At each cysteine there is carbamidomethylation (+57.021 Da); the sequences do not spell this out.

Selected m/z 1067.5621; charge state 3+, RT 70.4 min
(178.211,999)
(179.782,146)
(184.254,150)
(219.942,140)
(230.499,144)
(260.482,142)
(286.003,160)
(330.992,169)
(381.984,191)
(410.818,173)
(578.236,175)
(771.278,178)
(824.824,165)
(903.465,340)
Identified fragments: 903.465 b9
Putative IDs:
1) SMATGKLVDIGEAVGIVAAQSIGEPGTQLTMR - 60%
2) anything else - 40%
Observed mass: 3199.664 Da

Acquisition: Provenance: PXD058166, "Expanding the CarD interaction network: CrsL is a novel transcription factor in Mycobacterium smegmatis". The analysed material came from Mycolicibacterium smegmatis. Conditions of this sample: material: cells; genotype: wild type (untagged); time: exponential phase (6 h); medium: Middlebrook 7H9 with 0.2% glycerol and 0.05% Tween 80; extract: anti-FLAG immunoprecipitation eluate. Cleaved with trypsin. Fragment spectra were generated by HCD and measured on Orbitrap Fusion Lumos.